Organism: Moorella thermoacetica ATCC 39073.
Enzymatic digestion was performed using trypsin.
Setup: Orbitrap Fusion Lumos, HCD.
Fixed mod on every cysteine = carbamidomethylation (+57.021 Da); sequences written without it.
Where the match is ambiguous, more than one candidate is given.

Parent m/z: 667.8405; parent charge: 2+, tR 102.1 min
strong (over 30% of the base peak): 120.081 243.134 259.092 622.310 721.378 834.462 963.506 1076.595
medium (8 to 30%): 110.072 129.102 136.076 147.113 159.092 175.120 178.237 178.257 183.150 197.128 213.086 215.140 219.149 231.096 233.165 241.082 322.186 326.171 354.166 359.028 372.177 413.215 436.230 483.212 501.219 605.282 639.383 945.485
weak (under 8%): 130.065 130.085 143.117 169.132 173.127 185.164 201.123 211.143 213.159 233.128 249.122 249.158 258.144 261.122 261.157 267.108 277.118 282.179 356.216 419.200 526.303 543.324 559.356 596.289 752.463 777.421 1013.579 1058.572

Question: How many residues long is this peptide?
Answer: Number of residues: 10.

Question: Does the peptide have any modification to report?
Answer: No modification to report.

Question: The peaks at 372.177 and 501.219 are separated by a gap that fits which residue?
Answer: Subtraction gives 129.042, which matches the residue mass of glutamate (E) (129.043).

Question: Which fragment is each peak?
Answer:
622.310,y4
721.378,y5
834.462,y6
963.506,y7
120.081,imm(F)
1076.595,y8
243.134,internal EL
259.092,b2
354.166,b3-H2O
231.096,a2
175.120,y1
483.212,b4-H2O
241.082,b2-H2O
436.230,y3
215.140,internal EL-CO
372.177,b3
605.282,y4-NH3
322.186,y2
501.219,b4
159.092,imm(W)
185.164,internal LV-CO
356.216,internal LEL
419.200,y3-NH3
213.159,internal LV
1058.572,y8-H2O
596.289,b5-H2O

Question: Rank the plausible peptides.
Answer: EELELVWNFR
Match confidence: almost certain